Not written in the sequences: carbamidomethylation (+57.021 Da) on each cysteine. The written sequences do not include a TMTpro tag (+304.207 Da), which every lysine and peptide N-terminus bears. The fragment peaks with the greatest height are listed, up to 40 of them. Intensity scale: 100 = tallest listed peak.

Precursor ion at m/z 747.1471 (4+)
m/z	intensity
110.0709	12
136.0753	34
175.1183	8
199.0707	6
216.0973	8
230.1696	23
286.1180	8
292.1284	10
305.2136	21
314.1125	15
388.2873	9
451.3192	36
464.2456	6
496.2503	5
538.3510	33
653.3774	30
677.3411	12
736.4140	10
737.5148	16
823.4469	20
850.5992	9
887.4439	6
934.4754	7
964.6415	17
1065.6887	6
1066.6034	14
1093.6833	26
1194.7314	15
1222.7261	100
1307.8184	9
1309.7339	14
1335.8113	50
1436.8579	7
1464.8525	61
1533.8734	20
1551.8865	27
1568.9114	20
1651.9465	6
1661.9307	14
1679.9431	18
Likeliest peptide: KINEELESQYQQSM[+15.9949]DSK (99%)
Chemical formula: C109[13C]21H212N26[15N]6O44S; Calculated mass: 2984.5583 Da; Share of listed intensity explained: 79%; Cleavages seen: 13 of 16; Measured neutral mass: 2984.559 Da; Residues the ladder does not order: Y10-Q12, S13-M14
Annotation: b5 = 1222.7261; b7 = 1464.8525; b6 = 1335.8113; y1 = 451.3192; imm. Y = 136.0753; y2 = 538.3510; y3 = 653.3774; b8 = 1551.8865; b4 = 1093.6833; intact tag = 305.2136; b8-18 = 1533.8734; y5-64 = 823.4469; b9 = 1679.9431; b3 = 964.6415; b1 = 737.5148; a5 = 1194.7314; b9-18 = 1661.9307; int QY = 292.1284; y4-64 = 736.4140; b2 = 850.5992; a6 = 1307.8184; int SQ = 216.0973; a7 = 1436.8579; y5 = 887.4439; a4 = 1065.6887; a9 = 1651.9465

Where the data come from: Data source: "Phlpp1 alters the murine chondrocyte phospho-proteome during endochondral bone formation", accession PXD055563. The sample under study is from Mus musculus. Recorded for this sample: material: chondrocytes; extract: total protein (unenriched); fraction: 02. Proteins were digested with trypsin. Mass spectrometer: Orbitrap Fusion Lumos.